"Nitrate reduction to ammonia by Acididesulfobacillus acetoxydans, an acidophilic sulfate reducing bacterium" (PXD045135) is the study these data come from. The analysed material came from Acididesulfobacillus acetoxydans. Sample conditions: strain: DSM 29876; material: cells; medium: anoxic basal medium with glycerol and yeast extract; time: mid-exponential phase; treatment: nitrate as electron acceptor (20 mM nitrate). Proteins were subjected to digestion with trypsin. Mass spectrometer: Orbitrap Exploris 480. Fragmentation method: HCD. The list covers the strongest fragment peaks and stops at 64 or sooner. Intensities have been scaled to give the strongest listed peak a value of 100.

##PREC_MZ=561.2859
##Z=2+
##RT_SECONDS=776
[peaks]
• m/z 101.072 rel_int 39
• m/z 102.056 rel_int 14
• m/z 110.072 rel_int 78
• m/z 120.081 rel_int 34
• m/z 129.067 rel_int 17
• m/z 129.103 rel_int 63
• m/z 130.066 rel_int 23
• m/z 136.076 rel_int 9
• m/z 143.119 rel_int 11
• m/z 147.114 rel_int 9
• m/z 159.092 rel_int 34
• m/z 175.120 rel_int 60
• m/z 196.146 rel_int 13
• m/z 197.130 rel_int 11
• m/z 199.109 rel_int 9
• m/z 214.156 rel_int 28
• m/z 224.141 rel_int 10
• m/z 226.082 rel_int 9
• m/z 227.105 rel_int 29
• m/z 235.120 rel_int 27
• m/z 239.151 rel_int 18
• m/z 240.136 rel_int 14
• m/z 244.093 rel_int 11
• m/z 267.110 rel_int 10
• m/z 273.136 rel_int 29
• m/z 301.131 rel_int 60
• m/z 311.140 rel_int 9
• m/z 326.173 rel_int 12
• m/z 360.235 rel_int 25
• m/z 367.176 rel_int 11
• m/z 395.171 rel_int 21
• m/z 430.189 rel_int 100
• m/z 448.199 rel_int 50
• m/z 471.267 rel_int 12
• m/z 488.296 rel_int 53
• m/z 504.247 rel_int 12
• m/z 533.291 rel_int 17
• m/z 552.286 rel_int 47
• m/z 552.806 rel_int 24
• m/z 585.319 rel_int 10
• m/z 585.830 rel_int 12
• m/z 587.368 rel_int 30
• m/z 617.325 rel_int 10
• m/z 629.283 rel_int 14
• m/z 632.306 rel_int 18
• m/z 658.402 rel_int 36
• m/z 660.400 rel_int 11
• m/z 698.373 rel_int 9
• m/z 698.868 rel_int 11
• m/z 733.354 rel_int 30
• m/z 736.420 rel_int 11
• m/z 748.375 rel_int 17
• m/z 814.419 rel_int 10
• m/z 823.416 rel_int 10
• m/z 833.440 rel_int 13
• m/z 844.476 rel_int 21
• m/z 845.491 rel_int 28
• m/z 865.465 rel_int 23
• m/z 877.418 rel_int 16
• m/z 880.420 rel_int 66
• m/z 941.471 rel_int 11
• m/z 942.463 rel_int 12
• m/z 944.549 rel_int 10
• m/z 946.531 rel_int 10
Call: QIFTQEEAR [almost certain]
Mods: none
Molecular formula: C48H76N14O17
Theoretical neutral mass: 1120.5513 Da
Error: +5.3 ppm
Share of listed intensity explained: 24%
Bonds covered: 5 of 8
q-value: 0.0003
Neutral mass: 1120.557 Da
Fragment assignments: y7 880.420, y1 175.120, p-H2O^2 552.286, a1 101.072, F immonium 120.081, y6 733.354, a2 214.156, y5 632.306, E immonium 102.056, y4 504.247, y6^2 367.176, b2-H2O 224.141
Probably mixed in: GAEHPHLAQKPEVWAVQGKR, charge 4, m/z 560.31; its peaks: b2 129.067, y3 360.235, b4 395.171, y4 488.296, y5 587.368, b6 629.283, y6 658.402, b9 941.471